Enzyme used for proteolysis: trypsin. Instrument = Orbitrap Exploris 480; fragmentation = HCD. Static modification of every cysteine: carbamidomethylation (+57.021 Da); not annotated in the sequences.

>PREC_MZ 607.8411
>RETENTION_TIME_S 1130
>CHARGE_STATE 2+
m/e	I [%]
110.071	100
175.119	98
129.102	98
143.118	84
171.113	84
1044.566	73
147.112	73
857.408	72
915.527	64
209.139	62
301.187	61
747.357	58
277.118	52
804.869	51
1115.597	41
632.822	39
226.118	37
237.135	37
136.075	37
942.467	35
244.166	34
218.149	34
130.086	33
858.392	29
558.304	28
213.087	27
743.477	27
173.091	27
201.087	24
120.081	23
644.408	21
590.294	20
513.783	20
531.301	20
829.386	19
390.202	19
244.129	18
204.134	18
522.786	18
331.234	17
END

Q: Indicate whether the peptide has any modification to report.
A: No modifications to list.

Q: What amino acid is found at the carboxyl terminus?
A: Lysine, K.

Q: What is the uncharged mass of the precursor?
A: Result 1213.668 Da; calc: (m/z − 1.00728) × 2.

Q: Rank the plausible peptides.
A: VAEGDVIRVEK
Match confidence: near certain

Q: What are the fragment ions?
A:
147.11  y1
644.41  y5
743.48  y6
915.53  y8
1044.57  y9
522.79  y9^2
1115.60  y10
558.30  y10^2
171.11  b2
129.10  y1-H2O
130.09  y1-NH3
513.78  y9-H2O^2
143.12  a2

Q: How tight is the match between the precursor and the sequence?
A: Expected m/z 607.8406; deviation +0.8 ppm.